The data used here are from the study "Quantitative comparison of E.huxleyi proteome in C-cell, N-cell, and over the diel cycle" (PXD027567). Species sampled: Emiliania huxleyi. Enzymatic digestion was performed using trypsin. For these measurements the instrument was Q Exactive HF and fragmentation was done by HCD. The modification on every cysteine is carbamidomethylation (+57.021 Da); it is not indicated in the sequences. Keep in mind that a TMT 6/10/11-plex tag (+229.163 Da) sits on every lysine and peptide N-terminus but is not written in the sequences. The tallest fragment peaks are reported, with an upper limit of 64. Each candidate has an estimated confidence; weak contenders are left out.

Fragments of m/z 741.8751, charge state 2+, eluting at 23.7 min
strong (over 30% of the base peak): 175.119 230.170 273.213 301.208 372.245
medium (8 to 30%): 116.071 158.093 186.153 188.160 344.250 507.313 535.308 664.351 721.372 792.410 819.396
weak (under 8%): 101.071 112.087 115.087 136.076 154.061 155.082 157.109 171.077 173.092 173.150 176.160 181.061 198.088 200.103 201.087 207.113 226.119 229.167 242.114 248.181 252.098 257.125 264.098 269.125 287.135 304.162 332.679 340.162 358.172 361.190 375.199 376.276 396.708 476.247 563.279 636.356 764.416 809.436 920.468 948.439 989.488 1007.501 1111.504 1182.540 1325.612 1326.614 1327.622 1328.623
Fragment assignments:
immonium Q	101.07
immonium R-NH3	112.09
immonium Y	136.08
int. TA-H2O	155.08
y1-H2O	157.11
y1-NH3	158.09
int. TA	173.09
y1	175.12
int. AQ	200.10
int. AE	201.09
intact tag	230.17
int. GAQ	257.13
a1	273.21
y2-NH3	287.14
b1	301.21
y2	304.16
a2	344.25
y3-NH3	358.17
b2	372.25
y3	375.20
y4	476.25
a3	507.31
b3	535.31
y5	563.28
a4	636.36
b4	664.35
b5	721.37
a6	764.42
b6	792.41
y8	819.40
b7	920.47
y9	948.44
b8-H2O	989.49
b8	1007.50
y10	1111.50
y11	1182.54
Rank 1: AAYEGAQSTAER
Match confidence: 0.99
Modifications: only the fixed ones
Formula: C59[13C]4H100N17[15N]O23
Calculated mass: 1481.7313 Da
Mass error: +2.9 ppm
Share of listed intensity explained: 79%
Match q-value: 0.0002
Neutral mass: 1481.736 Da
Residues whose order the peaks leave open: none